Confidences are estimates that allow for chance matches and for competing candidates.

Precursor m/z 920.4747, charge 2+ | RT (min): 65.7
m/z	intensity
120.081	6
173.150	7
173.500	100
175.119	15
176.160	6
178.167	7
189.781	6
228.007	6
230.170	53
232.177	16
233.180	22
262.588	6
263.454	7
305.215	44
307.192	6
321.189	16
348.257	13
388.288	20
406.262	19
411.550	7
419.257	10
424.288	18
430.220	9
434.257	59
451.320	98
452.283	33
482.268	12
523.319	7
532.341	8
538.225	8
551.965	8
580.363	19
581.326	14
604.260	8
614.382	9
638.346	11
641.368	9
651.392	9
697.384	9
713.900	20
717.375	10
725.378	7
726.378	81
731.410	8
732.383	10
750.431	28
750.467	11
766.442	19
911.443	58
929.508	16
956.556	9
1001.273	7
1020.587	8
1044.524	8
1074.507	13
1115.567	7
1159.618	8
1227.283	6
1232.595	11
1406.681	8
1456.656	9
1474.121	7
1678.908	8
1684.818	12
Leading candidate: [TMTpro]-EFGSADYWEK[TMTpro]
Assignment confidence: 0.99
Monoisotopic mass: 1838.9336 Da; Precursor mass error: +0.7 ppm; Matched intensity: 37%; Bond coverage: 9 of 9; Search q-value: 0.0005; Organism: Rattus norvegicus; Observed mass: 1838.935 Da
Annotation: 120.081 = immonium F | 305.215 = tag ion | 406.262 = a(1) | 434.257 = b(1) | 451.320 = y(1) | 580.363 = y(2) | 581.326 = b(2) | 638.346 = b(3) | 697.384 = a(4) | 725.378 = b(4) | 766.442 = y(3) | 911.443 = b(6) | 929.508 = y(4) | 1044.524 = y(5) | 1074.507 = b(7) | 1115.567 = y(6) | 1406.681 = y(9)

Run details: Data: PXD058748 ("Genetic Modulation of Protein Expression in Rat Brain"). Taxon: Rattus norvegicus. Recorded for this sample: material: whole brain. The digestion used trypsin. Measured on Orbitrap Fusion (HCD).